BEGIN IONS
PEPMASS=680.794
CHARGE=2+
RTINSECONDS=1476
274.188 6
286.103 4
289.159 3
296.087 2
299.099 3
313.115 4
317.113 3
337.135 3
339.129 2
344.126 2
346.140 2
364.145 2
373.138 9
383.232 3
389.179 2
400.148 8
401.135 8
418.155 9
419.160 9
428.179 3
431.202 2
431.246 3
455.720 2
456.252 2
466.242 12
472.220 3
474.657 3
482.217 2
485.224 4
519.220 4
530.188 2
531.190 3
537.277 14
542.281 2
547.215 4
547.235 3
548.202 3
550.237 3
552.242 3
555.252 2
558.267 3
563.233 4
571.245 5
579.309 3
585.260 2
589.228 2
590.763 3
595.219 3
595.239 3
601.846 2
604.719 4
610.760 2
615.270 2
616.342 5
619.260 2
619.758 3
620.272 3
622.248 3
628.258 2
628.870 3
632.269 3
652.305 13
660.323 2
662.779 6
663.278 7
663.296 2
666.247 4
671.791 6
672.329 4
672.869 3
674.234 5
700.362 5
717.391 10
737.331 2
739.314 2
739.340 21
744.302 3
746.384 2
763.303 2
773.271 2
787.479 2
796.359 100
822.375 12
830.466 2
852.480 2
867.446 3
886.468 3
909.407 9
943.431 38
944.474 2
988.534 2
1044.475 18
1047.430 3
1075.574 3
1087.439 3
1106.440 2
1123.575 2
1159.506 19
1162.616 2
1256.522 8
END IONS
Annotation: y3 = 466.242, y4 = 537.277, y5 = 652.305, y6 = 739.340, y7 = 796.359, y8 = 943.431, y8 2+ = 472.220, y9 = 1044.475, y10 = 1159.506, b3 = 317.113, b4 = 418.155, b6 = 622.248, y10-H2O 2+ = 571.245, b3-H2O = 299.099, b4-H2O = 400.148, b4-NH3 = 401.135, b5-H2O = 547.215, b5-NH3 = 548.202, parent-H2O 2+ = 671.791
Peptide candidates:
1. NSDTFGSDAYQR | 99%
Molecular formula: C56H81N17O23; Share of listed intensity explained: 52%; Bond coverage: 8 of 11; Order taken from the database: N1-S2, Y10-R12

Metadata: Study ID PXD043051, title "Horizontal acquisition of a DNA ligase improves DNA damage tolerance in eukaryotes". Sampled organism(s): Adineta vaga. Sample details: material: whole animal soluble protein extract. Enzyme: trypsin. Tandem mass spectra were obtained on timsTOF Pro.